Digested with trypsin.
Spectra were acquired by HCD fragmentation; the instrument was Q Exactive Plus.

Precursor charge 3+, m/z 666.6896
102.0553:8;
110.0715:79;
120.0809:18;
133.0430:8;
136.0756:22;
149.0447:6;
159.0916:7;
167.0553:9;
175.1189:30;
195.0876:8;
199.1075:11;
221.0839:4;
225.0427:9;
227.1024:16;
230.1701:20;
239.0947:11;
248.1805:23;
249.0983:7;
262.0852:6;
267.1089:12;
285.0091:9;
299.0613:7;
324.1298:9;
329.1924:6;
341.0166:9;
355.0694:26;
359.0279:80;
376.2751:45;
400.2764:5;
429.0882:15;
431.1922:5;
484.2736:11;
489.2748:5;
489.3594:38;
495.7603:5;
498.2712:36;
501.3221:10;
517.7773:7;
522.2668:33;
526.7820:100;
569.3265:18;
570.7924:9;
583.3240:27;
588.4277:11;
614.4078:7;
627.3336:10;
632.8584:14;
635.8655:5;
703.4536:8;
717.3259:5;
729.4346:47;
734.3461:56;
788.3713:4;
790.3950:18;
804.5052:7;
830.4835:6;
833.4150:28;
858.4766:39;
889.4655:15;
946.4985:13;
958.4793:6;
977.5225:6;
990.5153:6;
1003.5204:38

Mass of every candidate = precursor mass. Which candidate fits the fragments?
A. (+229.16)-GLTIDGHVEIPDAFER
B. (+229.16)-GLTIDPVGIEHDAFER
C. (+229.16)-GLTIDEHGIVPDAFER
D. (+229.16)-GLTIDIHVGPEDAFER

Answer: C
How many b and y ions match? 8 for A, 6 for B, 16 for C and 6 for D.

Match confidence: 99%
Fragment matches: 175.1189 = y1 | 522.2668 = y4 | 734.3461 = y6 | 833.4150 = y7 | 946.4985 = y8 | 1003.5204 = y9 | 570.7924 = y10++ | 400.2764 = b2 | 501.3221 = b3 | 614.4078 = b4 | 729.4346 = b5 | 858.4766 = b6 | 498.2712 = b7++ | 526.7820 = b8++ | 583.3240 = b9++ | 632.8584 = b10++ | 717.3259 = y6-NH3 | 977.5225 = b7-H2O | 517.7773 = b8-H2O++ | 830.4835 = a6 | 195.0876 = int HG | 249.0983 = int EH-H2O | 267.1089 = int EH | 324.1298 = int EHG | 431.1922 = int PDAF | 102.0553 = immonium E | 110.0715 = immonium H | 120.0809 = immonium F | 230.1701 = cleaved tag